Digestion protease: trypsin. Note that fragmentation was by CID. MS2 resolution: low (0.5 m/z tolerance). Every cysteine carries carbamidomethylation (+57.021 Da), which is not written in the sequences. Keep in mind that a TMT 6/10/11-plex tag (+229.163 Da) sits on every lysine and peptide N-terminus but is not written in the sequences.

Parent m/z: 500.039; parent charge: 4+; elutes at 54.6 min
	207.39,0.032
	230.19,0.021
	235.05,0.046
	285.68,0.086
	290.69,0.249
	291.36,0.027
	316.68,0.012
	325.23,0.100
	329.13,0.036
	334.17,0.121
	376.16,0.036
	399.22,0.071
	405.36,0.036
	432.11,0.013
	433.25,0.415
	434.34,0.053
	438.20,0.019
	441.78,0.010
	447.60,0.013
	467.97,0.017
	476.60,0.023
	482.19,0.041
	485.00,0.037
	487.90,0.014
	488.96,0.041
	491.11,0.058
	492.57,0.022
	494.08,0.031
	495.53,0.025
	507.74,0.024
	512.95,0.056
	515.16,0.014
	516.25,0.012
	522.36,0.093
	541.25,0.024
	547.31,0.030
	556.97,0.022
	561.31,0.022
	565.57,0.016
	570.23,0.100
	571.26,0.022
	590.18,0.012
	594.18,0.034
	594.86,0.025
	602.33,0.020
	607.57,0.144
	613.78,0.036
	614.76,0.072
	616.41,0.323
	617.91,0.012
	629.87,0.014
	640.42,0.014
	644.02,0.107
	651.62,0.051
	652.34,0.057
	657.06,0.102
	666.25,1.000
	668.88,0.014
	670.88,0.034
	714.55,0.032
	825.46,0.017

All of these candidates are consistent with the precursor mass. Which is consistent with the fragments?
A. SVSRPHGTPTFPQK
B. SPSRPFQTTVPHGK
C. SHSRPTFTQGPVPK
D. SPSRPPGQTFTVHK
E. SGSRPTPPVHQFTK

B; SPSRPFQTTVPHGK. Matched fragment ions of the b and y series: 4 for A, 18 for B, 5 for C, 8 for D and 6 for E.

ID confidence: 0.99
Interpreted peaks: 285.68 y3 2+, 334.17 y4 2+, 376.16 y1, 433.25 y2, 522.36 b12 3+, 570.23 y3, 571.26 y3 13C, 616.41 b9 2+, 657.06 b10-H2O 2+ or b4, 666.25 b10 2+, 670.88 y10 2+